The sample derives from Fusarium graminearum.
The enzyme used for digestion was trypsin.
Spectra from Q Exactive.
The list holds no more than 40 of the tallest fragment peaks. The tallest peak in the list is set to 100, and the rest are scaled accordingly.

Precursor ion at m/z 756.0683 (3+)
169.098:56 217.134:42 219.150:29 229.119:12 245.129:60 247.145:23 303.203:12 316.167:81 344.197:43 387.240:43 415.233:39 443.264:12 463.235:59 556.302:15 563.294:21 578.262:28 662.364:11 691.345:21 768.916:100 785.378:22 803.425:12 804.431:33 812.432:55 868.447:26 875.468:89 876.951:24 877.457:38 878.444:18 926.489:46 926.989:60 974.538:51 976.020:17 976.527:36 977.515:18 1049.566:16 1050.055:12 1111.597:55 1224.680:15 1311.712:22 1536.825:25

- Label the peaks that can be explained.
  m/z 169.098: b2
m/z 217.134: PF-CO internal
m/z 219.150: FV-CO internal
m/z 229.119: VE internal
m/z 245.129: PF internal
m/z 247.145: FV internal
m/z 303.203: y3
m/z 316.167: b3
m/z 344.197: PFV internal
m/z 387.240: a4
m/z 415.233: b4
m/z 443.264: PFVV internal
m/z 463.235: y4
m/z 556.302: y10^2+
m/z 563.294: PGASLH internal
m/z 578.262: y5
m/z 691.345: y6
m/z 768.916: y15^2+
m/z 803.425: y16-H2O^2+
m/z 804.431: y7
m/z 812.432: y16^2+
m/z 868.447: y17-NH3^2+
m/z 875.468: y8
m/z 876.951: y17^2+
m/z 877.457: y17^2+ isotope
m/z 926.489: y18^2+
m/z 926.989: y18^2+ isotope
m/z 974.538: y9
m/z 976.020: y19^2+
m/z 976.527: y19^2+ isotope
m/z 1049.566: y20^2+
m/z 1111.597: y10
m/z 1224.680: y11
m/z 1311.712: y12
m/z 1536.825: y15

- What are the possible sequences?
  APFVVESPGASLHVALIDC[Carbamidomethyl]GVK (very high)